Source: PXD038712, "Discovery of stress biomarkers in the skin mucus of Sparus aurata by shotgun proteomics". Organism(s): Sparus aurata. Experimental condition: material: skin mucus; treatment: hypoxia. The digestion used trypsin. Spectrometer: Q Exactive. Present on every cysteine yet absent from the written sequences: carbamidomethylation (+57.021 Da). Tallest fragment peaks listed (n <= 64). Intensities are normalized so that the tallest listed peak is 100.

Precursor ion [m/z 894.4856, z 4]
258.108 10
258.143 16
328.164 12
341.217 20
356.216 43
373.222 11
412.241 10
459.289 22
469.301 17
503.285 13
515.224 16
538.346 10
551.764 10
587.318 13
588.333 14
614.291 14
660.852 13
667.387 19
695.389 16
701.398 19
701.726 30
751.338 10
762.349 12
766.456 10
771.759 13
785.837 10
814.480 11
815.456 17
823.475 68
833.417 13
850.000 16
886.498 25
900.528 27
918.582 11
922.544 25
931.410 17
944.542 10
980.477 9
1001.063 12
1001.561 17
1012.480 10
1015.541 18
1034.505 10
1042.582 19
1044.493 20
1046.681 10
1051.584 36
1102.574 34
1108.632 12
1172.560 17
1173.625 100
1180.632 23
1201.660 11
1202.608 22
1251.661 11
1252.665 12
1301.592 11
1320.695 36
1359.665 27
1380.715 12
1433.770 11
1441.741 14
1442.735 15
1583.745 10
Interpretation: KRPVPLNIKPIGEGQATSNTIDAASEANLEALQK as its M+1 isotope
Probability: 0.40
Next best: KRPVPLNIKPIGEGQATSN(+0.98)TIDAASEANLEALQK (prob. 0.35)
Fragment matches, assuming the first:
ion	m/z
y4	459.29
y5	588.33
y7	815.46
y8	886.50
y9	1015.54
y10	1102.57
y11	1173.63
y11(2+)	587.32
y13	1359.67
b8	918.58
b9	1046.68
b15(2+)	814.48
b16(2+)	850.00
b17(2+)	900.53
b19(2+)	1001.06
b20(2+)	1051.58
b20(3+)	701.40
y2-NH3	258.14
b20-H2O(2+)	1042.58
internal DAA	258.11
internal LNI	341.22
b19(2+) iso1	1001.56